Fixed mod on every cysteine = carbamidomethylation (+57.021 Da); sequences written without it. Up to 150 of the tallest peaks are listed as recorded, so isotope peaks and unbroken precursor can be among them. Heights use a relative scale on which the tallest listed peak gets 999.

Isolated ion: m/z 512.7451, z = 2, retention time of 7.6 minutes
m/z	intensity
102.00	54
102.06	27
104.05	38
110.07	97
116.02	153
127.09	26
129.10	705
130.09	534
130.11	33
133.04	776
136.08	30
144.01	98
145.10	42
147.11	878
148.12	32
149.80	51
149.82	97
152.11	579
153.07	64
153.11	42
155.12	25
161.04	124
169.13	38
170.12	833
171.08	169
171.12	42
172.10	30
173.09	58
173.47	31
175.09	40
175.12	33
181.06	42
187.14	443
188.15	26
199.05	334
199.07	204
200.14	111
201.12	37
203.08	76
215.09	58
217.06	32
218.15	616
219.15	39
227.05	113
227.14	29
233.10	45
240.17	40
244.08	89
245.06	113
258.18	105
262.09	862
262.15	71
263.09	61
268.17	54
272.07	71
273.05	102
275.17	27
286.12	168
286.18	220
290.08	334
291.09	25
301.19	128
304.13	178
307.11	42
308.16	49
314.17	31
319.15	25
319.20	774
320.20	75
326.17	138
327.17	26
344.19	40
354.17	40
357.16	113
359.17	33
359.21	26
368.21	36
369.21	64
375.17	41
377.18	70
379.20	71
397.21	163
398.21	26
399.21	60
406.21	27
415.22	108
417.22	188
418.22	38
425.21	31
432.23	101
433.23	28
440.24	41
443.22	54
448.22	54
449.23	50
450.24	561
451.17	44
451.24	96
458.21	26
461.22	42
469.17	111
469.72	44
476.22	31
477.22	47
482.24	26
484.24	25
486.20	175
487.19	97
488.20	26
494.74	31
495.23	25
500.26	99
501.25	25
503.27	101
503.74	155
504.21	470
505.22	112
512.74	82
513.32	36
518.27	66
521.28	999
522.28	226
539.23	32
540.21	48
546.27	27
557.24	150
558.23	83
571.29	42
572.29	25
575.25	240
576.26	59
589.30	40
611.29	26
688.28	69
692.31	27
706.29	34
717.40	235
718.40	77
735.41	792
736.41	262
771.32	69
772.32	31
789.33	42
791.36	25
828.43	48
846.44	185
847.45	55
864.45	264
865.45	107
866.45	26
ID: CEK(hib)AMTAK
Confidence: high
Molecular formula: C41H73N11O15S2
Calculated mass: 1023.4729 Da
Share of listed intensity explained: 69%
Backbone bonds with an ion: 7 of 7
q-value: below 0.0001
Taxon: Mus musculus
Observed mass: 1023.476 Da
Peak identities: 521.28 y5, 147.11 y1, 262.09 a2, 735.41 y6, 133.04 a1, 319.20 y3, 129.10 y1-18, 218.15 y2, 450.24 y4, 130.09 y1-17, 504.21 b3, 290.08 b2, 864.45 y7, 736.41 y6 M+1, 575.25 b4, 717.40 y6-18, 522.28 y5 M+1, 286.18 int. K(hib)A, 417.22 int. K(hib)AM, 846.44 y7-18, 304.13 int. AMT, 486.20 b3-18, 286.12 int. AMT-18, 397.21 int. EK(hib)A-18, 503.74 prec-18^2, 557.24 b4-18, 326.17 int. EK(hib)-18, 301.19 y3-18, 505.22 b3 M+1, 200.14 y2-18, 415.22 int. EK(hib)A, 865.45 y7 M+1, 258.18 int. K(hib)A-28, 503.27 y5-18, 432.23 y4-18, 487.19 b3-17, 451.24 y4 M+1, 558.23 b4-17, 512.74 prec^2, 718.40 y6-18 M+1, 203.08 int. AM, 320.20 y3 M+1, 272.07 b2-18, 688.28 b5-18, 518.27 int. K(hib)AMT, 263.09 a2 M+1, 576.26 b4 M+1, 215.09 int. MT-18, 173.09 int. TA, 847.45 y7-18 M+1, 233.10 int. MT, 789.33 b6-18, 145.10 int. TA-28, 375.17 int. AMTA, 344.19 int. EK(hib), 175.09 int. AM-28, 219.15 y2 M+1, 418.22 int. K(hib)AM M+1, 104.05 imm M, 201.12 y2-17, 368.21 y6^2, 706.29 b5, 130.11 y1-18 M+1, 148.12 y1 M+1, 476.22 a3, 433.23 y4-18 M+1, 102.06 imm E, 327.17 int. EK(hib)-18 M+1, 398.21 int. EK(hib)A-18 M+1, 291.09 b2 M+1

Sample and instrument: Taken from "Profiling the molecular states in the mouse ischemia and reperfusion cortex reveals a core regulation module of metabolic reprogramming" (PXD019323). Biological source: Mus musculus. Digestion of the proteins employed trypsin. How were the spectra acquired? On Q Exactive Plus, using HCD.